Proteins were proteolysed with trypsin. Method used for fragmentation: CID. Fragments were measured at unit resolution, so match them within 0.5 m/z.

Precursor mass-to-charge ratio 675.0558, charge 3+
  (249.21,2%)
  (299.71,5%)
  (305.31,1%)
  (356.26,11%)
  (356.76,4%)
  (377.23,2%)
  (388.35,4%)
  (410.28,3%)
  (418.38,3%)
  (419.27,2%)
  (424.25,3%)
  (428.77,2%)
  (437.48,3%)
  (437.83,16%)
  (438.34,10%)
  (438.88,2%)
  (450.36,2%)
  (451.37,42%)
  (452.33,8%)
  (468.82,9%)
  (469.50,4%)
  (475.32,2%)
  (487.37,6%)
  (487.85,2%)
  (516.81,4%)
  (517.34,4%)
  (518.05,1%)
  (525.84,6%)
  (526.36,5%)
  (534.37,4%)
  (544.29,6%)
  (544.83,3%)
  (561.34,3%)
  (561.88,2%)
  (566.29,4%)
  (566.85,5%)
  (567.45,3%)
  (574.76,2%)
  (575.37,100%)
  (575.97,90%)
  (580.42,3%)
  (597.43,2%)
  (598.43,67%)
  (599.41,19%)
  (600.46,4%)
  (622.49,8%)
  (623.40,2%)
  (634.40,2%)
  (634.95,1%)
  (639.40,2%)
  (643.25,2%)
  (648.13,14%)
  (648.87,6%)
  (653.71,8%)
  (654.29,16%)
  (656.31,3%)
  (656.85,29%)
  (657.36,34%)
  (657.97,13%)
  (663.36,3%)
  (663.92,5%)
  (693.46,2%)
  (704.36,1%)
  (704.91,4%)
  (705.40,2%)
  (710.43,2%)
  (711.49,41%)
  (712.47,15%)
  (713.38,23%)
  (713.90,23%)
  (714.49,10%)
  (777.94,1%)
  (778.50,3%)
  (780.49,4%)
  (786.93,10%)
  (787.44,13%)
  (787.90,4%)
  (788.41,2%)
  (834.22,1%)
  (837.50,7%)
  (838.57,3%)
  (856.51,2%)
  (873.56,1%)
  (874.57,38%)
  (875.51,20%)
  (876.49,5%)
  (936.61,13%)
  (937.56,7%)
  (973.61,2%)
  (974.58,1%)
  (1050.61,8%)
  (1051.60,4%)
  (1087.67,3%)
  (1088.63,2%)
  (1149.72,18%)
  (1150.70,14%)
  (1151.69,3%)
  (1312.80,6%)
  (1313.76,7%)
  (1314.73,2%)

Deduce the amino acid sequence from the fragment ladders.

For the precursor at m/z 675.0558 in charge state 3+, the neutral mass is 2022.146 Da.

y ions, from the C-terminus, starting at water plus a proton (19.018):
y1 451.37: +432.35 = K(+304.21)
y2 598.43: +147.06 = possibly F, or M(+15.99)
y3 711.49: +113.06 = L/I
y4 874.57: +163.08 = Y
y5 973.61: +99.04 = V
y6 1087.67: +114.06 = N
From the final y ion to the whole peptide (MH+): 935.48 = an unassigned stretch

b ions read from the N-terminal end; the starting point is a proton (1.007):
b1 418.38: +417.37 = L/I with the terminal +304.21
b3 622.49: +204.11 = a mass that would fit F + G, or G + M(+15.99)
b5 780.49: +158.00 = a mass that would fit A + S, or G + T
b6 837.50: +57.01 = G
b7 936.61: +99.11 = V
b8 1050.61: +114.00 = N
b9 1149.72: +99.11 = V
b10 1312.80: +163.08 = Y
(MH+ - H2O) less the final b ion: 692.34 = an unassigned stretch

These steps get as far as [TMTpro]-L[204.11 Da][158.00 Da]GVNVYL[147.06 Da]K[TMTpro], leaving the gaps open. L stands for leucine or isoleucine, which have the same mass.

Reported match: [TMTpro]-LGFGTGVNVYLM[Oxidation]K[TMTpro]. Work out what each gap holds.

204.11 Da is GF, whose residues add up to 204.090.
158.00 Da is GT, whose residues add up to 158.069.
147.06 Da is M[Oxidation], whose residues add up to 147.035.
Whole peptide: calculated 2022.147 Da, measured 2022.146.

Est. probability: 99%
Assignments: 299.71 is y2++; 356.26 is y3++; 418.38 is b1; 437.83 is y4++; 451.37 is y1; 452.33 is y1 isotope; 468.82 is b7++; 487.37 is y5++; 525.84 is b8++; 544.29 is y6++; 575.37 is b9++; 580.42 is y2-H2O; 598.43 is y2; 599.41 is y2 isotope; 622.49 is b3; 623.40 is b3 isotope; 648.13 is b10-H2O++; 657.36 is b10++; 711.49 is y3; 712.47 is y3 isotope; 713.90 is b11++; 780.49 is b5; 786.93 is b12++; 837.50 is b6; 838.57 is b6 isotope; 874.57 is y4; 875.51 is y4 isotope; 936.61 is b7; 937.56 is b7 isotope; 973.61 is y5; 974.58 is y5 isotope; 1050.61 is b8; 1051.60 is b8 isotope; 1087.67 is y6; 1088.63 is y6 isotope; 1149.72 is b9; 1150.70 is b9 isotope; 1312.80 is b10